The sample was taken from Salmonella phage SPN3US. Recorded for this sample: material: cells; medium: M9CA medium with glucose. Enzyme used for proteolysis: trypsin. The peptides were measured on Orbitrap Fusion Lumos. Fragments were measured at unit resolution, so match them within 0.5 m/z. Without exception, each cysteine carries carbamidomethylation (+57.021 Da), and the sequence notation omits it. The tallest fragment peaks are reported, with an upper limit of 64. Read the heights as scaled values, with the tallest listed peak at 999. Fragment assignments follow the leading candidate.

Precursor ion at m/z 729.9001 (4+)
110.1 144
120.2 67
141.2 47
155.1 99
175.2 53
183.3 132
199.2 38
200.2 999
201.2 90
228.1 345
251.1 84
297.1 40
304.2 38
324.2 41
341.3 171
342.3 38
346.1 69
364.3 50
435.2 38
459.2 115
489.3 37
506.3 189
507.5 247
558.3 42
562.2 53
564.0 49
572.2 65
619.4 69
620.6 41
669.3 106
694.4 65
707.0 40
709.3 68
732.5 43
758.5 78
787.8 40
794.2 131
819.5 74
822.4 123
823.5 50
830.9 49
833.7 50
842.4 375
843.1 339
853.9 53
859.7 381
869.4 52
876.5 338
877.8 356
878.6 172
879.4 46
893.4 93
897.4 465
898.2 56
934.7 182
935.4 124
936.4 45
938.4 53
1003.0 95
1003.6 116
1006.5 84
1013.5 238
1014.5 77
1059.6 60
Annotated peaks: 110.1 = Imm-H, 120.2 = Imm-F, 175.2 = y(1), 200.2 = a(2), 228.1 = b(2), 324.2 = b(3)-NH3, 341.3 = b(3), 489.3 = y(4)-NH3, 506.3 = y(4), 507.5 = y(9)²⁺, 564.0 = y(10)²⁺, 619.4 = y(5), 669.3 = b(6)-NH3 or y(19)³⁺, 732.5 = y(6), 758.5 = y(14)²⁺, 794.2 = y(15)²⁺, 819.5 = y(7), 842.4 = y(16)²⁺, 859.7 = y(24)³⁺, 876.5 = y(8), 877.8 = y(17)²⁺, 897.4 = y(25)³⁺, 934.7 = y(18)²⁺, 1003.0 = y(19)²⁺, 1013.5 = y(9), 1014.5 = y(9) M+1, 1059.6 = y(20)²⁺
Candidates, best first:
#1 NLLSEEILHLAPAGAFNLHGSLLPAYR, probability 99%
Chemical formula: C134H210N36O37 | Theoretical neutral mass: 2915.5658 Da | Precursor mass error: +1.9 ppm | Explained intensity: 66% | Precursor neutral mass: 2915.571 Da | Order not fixed by the main ion series: N1-L2, S4-I7, G14-N17, P24-Y26